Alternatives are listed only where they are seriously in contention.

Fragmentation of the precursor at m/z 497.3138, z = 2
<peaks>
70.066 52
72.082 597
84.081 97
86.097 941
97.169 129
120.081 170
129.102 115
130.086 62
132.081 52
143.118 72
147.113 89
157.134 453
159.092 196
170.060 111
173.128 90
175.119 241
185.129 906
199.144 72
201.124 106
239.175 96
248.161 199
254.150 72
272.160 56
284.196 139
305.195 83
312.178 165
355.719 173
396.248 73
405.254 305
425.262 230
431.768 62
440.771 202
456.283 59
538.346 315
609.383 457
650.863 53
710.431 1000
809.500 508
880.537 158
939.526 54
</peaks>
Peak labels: 72.082 = immonium V; 86.097 = immonium L/I; 157.134 = a(2); 173.128 = internal-VT-CO; 175.119 = y(1); 185.129 = b(2); 201.124 = internal-VT; 254.150 = internal-AVT-H2O; 272.160 = internal-AVT; 284.196 = b(3); 305.195 = y(5)^2; 312.178 = y(2); 355.719 = y(6)^2; 396.248 = y(7)-H2O^2; 405.254 = y(7)^2; 425.262 = y(3); 431.768 = y(8)-H2O^2; 440.771 = y(8)^2; 456.283 = b(5); 538.346 = y(4); 609.383 = y(5); 710.431 = y(6); 809.500 = y(7); 880.537 = y(8)
Peptide call: LAVTALLHR
ID confidence: 0.99
Mods: none
Calculated mass: 992.6131 Da
Precursor mass error: -0.1 ppm
Cleavages seen: 8 of 8
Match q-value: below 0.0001
From protein: Protein MON2 homolog (mon2, Q9VLT1)
Stretches of unproven order: none

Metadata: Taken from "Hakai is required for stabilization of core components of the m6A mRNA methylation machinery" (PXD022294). Organism: Drosophila melanogaster. The proteins had been digested by trypsin. Instrument: Q Exactive Plus (fragmentation by HCD).